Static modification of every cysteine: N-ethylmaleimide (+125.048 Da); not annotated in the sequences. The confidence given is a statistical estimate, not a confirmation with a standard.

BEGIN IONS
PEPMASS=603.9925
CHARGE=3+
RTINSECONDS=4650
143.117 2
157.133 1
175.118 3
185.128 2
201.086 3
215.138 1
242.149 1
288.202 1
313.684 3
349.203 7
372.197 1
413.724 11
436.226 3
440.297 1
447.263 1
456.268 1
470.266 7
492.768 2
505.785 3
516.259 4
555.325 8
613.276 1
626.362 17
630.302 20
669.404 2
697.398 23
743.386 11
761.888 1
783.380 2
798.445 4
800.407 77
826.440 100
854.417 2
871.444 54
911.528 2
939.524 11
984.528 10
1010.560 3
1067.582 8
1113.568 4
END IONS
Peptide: RAVLDAAEIAGLNCLR
Conf.: secure
Modifications: only the fixed ones
Theoretical neutral mass: 1808.9567 Da
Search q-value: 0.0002
Order not shown by the fragments: R1-L4
Marked peaks: int IA-CO (157.133) | y1 (175.118) | int IA (185.128) | int AE (201.086) | int IAG (242.149) | y2 (288.202) | b6 2+ (313.684) | b7 2+ (349.203) | y5 2+ (372.197) | b8 2+ (413.724) | y7 2+ (436.226) | b4 (440.297) | b9 2+ (470.266) | y8 2+ (492.768) | b10 2+ (505.785) | y3 (516.259) | b5 (555.325) | y4-NH3 (613.276) | b6 (626.362) | y4 (630.302) | a7 (669.404) | b7 (697.398) | y5 (743.386) | b14 2+ (761.888) | y6-NH3 (783.380) | a8 (798.445) | y6 (800.407) | b8 (826.440) | y7-NH3 (854.417) | y7 (871.444) | a9 (911.528) | b9 (939.524) | y8 (984.528) | b10 (1010.560) | b11 (1067.582) | y9 (1113.568)

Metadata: Organisms in this study: Yarrowia lipolytica and Rhodotorula toruloides. The sample: strain: IFO0880; material: cells; method: label-free data-dependent acquisition, Orbitrap Fusion Lumos. Digestion was done with trypsin. Acquired with HCD fragmentation.